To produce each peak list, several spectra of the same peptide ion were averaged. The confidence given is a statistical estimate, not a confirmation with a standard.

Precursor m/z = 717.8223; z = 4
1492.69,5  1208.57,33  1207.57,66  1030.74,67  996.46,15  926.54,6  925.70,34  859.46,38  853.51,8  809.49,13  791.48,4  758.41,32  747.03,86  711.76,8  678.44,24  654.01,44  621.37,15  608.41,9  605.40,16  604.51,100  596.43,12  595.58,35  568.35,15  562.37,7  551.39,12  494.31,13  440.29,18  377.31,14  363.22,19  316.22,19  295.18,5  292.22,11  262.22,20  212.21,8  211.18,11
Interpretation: AIMAQYMPLDNQGEVPNHTHDEDRS (0.99)
Modified residues: none
Elemental formula: C119H182N36O43S2
Theoretical neutral mass: 2867.2603 Da
Explained intensity: 75%
Backbone bonds with an ion: 13 of 24
Residues the ladder does not order: A1-M3, A4-Y6, P8-L9, D10-Q12, G13-E14, P16-N17, D21-E22, R24-S25
Marked peaks:
y10 2+ 604.51
y13 2+ 747.03
y18 2+ 1030.74
y10 1207.57
y11 2+ 654.01
y7 859.46
y16 2+ 925.70
y10 M+1 1208.57
y6 758.41
b6 678.44
y2 262.22
b3 316.22
y5 621.37
y8 996.46
y3 377.31
b7 809.49
y13 1492.69
b7-H2O 791.48

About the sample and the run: Biological source: Zea mays. Peptides were fragmented with HCD. Fragment masses are of low resolution, good to about 0.5 m/z.